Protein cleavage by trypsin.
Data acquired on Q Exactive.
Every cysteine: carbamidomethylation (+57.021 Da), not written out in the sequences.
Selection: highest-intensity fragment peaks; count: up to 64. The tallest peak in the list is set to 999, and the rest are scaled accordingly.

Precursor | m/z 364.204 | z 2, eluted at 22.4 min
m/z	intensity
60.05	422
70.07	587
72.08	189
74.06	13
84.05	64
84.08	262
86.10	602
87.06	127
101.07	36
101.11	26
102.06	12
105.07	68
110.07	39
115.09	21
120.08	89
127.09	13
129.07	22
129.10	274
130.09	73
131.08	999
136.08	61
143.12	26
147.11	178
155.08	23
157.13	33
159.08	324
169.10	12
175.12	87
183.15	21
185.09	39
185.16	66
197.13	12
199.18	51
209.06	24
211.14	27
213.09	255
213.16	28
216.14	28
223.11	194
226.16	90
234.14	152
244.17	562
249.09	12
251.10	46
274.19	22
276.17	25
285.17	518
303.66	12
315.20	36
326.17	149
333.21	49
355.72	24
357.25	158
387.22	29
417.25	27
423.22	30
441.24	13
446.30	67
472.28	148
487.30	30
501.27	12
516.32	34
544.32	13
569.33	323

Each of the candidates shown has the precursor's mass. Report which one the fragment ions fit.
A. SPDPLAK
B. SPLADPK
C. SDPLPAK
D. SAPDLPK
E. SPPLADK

Best fit: D
Counting the matched b and y ions gives 2 for A, 3 for B, 2 for C, 7 for D and 2 for E.

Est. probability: 0.90
Annotated peaks: 60.05 is a1, 70.07 is imm P, 84.08 is imm K-NH3, 86.10 is imm L/I, 101.11 is imm K, 129.10 is y1-H2O, 130.09 is y1-NH3, 131.08 is a2, 147.11 is y1, 159.08 is b2, 169.10 is AP internal, 183.15 is LP-CO internal, 185.09 is PD-CO internal, 211.14 is LP internal, 213.09 is PD internal, 226.16 is y2-H2O, 244.17 is y2, 276.17 is y5-H2O++, 285.17 is y5++, 326.17 is PDL internal, 357.25 is y3, 423.22 is PDLP internal, 472.28 is y4, 569.33 is y5